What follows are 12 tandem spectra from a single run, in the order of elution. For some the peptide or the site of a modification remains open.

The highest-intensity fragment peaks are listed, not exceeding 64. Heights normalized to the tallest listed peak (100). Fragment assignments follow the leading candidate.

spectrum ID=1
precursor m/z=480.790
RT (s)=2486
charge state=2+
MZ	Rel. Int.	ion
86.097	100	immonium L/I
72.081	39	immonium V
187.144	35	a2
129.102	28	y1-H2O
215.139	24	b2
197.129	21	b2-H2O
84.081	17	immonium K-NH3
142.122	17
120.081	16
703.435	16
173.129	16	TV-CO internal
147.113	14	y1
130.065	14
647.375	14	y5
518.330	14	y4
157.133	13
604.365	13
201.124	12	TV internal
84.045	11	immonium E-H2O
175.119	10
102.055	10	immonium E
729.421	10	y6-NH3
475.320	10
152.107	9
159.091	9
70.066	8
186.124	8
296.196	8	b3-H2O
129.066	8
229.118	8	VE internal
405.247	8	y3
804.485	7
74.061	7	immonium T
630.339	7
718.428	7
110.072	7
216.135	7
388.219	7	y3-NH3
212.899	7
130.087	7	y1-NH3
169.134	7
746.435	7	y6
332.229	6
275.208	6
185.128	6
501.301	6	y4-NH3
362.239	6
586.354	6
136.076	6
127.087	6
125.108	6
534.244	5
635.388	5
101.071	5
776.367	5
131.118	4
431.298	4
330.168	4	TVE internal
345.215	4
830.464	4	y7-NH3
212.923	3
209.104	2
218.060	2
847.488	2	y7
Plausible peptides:
1. LTVELSK(carb)K - moderate, 65%
Precursor neutral mass: 959.565 Da

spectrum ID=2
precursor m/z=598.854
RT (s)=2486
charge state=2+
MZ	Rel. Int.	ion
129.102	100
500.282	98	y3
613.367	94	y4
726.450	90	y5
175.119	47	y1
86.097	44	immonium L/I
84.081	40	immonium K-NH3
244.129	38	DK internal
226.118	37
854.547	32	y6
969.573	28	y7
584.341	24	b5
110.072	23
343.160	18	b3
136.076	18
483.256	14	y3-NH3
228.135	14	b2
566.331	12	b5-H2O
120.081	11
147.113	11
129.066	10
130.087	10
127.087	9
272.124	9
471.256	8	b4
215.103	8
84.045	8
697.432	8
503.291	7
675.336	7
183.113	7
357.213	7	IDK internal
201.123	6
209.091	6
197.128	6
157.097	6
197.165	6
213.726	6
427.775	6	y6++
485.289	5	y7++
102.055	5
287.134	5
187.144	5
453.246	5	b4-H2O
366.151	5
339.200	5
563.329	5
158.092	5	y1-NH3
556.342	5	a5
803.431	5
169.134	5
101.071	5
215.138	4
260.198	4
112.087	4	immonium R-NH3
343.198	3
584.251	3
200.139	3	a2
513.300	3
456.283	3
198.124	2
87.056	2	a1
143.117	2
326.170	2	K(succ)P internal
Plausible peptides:
1. NIDKILK(succ)PR - high, 85%
Matched intensity: 62%; Taxon: Dreissena polymorpha; Precursor neutral mass: 1195.693 Da

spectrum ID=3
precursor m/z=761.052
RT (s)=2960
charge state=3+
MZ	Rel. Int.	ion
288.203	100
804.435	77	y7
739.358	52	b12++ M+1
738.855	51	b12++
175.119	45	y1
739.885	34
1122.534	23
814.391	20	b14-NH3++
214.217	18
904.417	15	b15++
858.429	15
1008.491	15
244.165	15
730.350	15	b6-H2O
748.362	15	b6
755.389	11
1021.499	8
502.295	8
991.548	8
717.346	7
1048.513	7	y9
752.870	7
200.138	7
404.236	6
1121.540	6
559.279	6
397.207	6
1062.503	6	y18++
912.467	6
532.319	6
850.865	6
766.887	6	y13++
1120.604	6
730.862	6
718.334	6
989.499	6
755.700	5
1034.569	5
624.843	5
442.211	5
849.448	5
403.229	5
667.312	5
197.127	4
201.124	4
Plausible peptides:
1. RFEVTDRTNIEDPAYLNAR picked at isotope +1 - high, 90%
Matched intensity: 44%; Taxon: Dreissena polymorpha; Precursor neutral mass: 2280.134 Da (M+1 peak)

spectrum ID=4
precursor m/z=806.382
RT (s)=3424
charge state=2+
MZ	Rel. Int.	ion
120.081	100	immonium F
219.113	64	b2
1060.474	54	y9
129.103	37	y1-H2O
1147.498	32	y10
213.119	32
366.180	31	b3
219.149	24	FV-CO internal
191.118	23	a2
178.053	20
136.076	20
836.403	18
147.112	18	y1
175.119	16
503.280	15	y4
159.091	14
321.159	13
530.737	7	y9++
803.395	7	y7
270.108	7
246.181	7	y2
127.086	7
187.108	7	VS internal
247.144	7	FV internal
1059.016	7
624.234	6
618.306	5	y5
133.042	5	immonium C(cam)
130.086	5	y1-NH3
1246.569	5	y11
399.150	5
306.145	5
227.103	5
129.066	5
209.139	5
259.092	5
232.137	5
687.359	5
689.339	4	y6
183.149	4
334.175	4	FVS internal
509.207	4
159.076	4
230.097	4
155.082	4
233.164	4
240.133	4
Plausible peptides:
1. FAFVSPC(cam)NAN(deam)QEVK - very high, 98%
Matched intensity: 67%; Taxon: Dreissena polymorpha; Precursor neutral mass: 1610.749 Da

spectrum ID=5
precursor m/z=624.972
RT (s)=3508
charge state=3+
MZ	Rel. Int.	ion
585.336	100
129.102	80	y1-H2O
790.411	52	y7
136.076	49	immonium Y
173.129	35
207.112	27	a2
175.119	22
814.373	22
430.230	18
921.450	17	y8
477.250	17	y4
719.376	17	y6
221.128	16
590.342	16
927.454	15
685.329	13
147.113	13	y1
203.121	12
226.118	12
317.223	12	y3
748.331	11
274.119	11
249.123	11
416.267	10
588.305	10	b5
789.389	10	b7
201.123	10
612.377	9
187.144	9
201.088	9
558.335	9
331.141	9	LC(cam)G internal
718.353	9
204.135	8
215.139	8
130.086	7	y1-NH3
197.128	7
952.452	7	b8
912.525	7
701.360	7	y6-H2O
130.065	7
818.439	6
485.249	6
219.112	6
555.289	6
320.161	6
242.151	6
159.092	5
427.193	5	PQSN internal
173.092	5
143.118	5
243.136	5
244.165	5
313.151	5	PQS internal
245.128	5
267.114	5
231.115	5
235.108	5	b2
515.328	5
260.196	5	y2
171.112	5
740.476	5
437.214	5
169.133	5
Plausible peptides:
1. SFKPQSNYMAELC(cam)GLK - very high, 99%
Matched intensity: 41%; Taxon: Dreissena polymorpha; Precursor neutral mass: 1871.894 Da; Termini: one end was not made by the enzyme

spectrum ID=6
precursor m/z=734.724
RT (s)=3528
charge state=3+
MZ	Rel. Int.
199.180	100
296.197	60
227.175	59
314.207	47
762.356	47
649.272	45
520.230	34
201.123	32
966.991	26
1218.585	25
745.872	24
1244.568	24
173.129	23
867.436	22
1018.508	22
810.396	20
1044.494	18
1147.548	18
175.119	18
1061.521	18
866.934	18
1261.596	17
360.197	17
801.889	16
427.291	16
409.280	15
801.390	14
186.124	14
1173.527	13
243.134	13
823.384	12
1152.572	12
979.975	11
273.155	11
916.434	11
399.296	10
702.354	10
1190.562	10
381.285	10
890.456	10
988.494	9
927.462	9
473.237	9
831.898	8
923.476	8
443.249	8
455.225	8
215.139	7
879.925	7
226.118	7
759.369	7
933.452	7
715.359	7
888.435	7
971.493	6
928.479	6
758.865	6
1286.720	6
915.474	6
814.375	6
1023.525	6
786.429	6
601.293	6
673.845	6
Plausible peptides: none found
Precursor neutral mass: 2201.150 Da

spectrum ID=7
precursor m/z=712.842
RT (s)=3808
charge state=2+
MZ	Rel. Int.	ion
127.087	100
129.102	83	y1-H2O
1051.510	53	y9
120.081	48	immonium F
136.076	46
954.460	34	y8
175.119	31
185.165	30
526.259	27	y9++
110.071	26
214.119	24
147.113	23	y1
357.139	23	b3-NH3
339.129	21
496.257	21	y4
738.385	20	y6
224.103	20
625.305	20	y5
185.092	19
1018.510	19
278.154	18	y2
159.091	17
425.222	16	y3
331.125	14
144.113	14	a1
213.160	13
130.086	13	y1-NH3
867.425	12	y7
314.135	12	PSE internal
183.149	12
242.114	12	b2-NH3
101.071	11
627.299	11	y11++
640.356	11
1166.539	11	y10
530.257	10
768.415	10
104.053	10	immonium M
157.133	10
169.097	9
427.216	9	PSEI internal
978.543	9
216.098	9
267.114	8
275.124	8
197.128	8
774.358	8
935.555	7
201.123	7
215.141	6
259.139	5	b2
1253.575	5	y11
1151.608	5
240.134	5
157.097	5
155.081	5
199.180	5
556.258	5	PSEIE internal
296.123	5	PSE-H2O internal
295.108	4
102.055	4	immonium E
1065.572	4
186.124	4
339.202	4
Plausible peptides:
1. K(carb)SDPSEIEAFMK - moderate, 80%
2. (carb)-KSDPSEIEAFMK - very low, 10%
Taxon: Dreissena polymorpha; Precursor neutral mass: 1423.669 Da

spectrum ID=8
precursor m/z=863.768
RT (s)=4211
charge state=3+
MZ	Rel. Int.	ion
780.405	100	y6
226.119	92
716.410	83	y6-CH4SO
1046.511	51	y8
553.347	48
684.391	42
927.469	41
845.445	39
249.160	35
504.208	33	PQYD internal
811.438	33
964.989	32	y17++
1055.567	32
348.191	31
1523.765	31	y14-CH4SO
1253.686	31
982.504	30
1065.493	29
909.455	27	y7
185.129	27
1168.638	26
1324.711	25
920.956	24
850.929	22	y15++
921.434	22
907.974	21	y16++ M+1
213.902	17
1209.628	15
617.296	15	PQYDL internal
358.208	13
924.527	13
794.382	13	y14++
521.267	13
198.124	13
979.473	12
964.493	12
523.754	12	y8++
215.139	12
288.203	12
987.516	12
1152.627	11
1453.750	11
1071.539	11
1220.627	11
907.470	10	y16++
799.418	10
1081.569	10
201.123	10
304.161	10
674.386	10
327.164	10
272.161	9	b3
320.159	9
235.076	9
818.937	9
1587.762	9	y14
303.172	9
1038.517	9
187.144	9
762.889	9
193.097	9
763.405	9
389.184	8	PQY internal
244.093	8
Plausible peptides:
1. GITPQYDLIANEGAVHEPTFIM(ox)R picked at isotope +1 - high, 85%
Matched intensity: 34%; Taxon: Dreissena polymorpha; Precursor neutral mass: 2588.282 Da (M+1 peak)

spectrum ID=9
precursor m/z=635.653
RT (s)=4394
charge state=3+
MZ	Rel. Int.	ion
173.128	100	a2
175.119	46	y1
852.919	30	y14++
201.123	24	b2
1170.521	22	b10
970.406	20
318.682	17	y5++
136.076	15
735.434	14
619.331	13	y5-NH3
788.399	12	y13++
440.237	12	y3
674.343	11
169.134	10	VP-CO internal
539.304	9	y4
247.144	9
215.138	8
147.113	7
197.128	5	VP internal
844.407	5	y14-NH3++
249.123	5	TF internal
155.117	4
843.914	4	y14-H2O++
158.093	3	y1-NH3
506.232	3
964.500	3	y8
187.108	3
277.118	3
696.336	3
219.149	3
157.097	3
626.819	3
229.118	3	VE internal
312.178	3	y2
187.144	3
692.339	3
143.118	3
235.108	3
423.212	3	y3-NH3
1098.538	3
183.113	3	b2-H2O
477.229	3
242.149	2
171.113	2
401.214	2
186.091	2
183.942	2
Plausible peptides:
1. TVELDTFLNDVPVQHR, carrying a sodium ion in place of a proton (+21.982 Da) at an undetermined site - high, 90%
Precursor neutral mass: 1903.937 Da

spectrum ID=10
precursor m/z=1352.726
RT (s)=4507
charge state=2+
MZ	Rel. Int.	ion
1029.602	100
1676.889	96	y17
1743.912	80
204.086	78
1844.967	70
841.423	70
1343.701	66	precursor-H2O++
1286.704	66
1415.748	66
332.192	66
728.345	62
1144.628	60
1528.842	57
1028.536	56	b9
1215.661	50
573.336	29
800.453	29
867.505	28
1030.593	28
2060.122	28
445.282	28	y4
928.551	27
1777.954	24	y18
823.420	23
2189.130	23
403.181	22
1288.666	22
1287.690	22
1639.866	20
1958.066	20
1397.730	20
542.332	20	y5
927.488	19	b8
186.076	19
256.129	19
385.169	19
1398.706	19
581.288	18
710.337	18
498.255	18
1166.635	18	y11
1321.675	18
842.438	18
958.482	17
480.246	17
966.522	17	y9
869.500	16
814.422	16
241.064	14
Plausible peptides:
1. LTLYDIAHTPGVAADLSHISSPAQVK - low, 60%
Precursor neutral mass: 2703.437 Da

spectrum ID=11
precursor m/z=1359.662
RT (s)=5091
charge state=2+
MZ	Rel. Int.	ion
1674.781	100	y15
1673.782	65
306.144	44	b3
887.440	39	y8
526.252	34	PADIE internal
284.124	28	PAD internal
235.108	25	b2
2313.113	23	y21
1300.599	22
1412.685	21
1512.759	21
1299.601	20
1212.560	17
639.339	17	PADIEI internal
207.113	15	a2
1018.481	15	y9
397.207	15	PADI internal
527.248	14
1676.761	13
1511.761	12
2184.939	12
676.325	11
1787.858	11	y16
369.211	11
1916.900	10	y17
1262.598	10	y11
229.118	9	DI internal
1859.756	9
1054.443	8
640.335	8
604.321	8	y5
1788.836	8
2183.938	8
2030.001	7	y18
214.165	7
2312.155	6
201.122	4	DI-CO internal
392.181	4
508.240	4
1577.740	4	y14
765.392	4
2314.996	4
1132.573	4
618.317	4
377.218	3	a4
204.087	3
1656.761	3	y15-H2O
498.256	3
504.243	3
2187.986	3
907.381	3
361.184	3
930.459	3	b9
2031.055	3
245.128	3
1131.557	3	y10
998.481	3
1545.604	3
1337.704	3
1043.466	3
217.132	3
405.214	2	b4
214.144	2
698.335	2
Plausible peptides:
1. SFAVPADIEIPN(deam)AEMIMPGENAIMR picked at isotope +1 - high, 90%
Matched intensity: 55%; Taxon: Dreissena polymorpha; Precursor neutral mass: 2717.309 Da (M+1 peak)

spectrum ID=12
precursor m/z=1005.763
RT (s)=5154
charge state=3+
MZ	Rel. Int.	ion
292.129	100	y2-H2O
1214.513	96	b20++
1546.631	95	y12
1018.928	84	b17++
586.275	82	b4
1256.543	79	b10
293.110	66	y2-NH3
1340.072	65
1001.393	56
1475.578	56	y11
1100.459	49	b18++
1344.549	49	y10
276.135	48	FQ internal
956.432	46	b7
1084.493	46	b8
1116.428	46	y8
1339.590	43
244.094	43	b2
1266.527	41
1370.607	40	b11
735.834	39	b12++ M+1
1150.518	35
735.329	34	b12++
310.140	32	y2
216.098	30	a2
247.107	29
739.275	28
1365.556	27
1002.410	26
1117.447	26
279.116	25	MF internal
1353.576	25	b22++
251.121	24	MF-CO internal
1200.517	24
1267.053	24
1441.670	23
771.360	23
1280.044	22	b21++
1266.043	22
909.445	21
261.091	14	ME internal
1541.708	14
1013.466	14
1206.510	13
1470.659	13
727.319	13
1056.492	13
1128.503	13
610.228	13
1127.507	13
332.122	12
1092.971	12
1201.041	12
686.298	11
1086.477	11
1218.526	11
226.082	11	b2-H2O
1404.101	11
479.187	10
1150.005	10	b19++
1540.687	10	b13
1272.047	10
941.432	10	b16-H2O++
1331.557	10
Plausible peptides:
1. NEWRPSWQGDNVAMEVDYVEMFQY and a sodium ion in place of a proton (+21.982 Da), position not fixed by the fragments - high, 90%
Taxon: Dreissena polymorpha; Precursor neutral mass: 3014.267 Da

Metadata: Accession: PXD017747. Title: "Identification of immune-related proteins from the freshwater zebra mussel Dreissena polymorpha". Source organism: Dreissena polymorpha. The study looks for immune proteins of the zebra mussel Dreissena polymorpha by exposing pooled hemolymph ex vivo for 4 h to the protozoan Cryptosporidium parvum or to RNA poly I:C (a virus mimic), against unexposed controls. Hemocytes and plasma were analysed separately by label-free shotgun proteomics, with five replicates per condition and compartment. The proteins were cleaved with trypsin. Instrument for these spectra: Q Exactive HF.